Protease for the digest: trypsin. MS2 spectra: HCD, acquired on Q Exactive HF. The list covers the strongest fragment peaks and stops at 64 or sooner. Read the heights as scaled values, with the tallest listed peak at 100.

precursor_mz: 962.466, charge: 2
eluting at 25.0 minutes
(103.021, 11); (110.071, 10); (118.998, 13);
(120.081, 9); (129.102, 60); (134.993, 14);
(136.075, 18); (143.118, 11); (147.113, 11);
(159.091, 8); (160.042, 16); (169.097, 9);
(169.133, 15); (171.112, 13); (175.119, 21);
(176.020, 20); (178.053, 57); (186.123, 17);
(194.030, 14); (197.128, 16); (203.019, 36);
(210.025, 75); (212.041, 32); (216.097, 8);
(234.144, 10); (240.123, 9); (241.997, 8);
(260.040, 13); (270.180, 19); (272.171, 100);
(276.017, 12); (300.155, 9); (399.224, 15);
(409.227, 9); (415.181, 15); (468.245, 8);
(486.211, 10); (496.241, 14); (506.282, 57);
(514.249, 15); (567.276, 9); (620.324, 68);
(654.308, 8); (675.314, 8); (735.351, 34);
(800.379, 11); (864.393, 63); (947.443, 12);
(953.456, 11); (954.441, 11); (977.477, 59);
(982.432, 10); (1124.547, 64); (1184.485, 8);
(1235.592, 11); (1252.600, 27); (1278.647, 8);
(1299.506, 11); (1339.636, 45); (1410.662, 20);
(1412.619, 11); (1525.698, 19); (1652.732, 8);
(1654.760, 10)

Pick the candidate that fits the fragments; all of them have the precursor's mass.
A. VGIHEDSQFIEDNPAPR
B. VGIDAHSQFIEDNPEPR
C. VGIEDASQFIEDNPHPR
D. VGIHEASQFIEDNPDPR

C, i.e. VGIEDASQFIEDNPHPR.

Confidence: near certain
Identified fragments: 272.171 (y(2)), 620.324 (y(5)), 1124.547 (y(9)), 864.393 (y(7)), 129.102 (a(2)), 977.477 (y(8)), 506.282 (y(4)), 1339.636 (y(11)), 735.351 (y(6)), 1252.600 (y(10)), 175.119 (y(1)), 1410.662 (y(12)), 1525.698 (y(13)), 270.180 (b(3)), 514.249 (b(5)), 415.181 (internal GIED), 399.224 (b(4)), 496.241 (b(5)-18), 171.112 (internal GI), 947.443 (b(9)), 953.456 (prec-18^2), 143.118 (internal GI-28), 800.379 (b(8)), 110.071 (imm(H)), 567.276 (b(6)-18), 409.227 (y(3)), 300.155 (internal GIE), 120.081 (imm(F)), 216.097 (internal SQ), 654.308 (b(7)-18)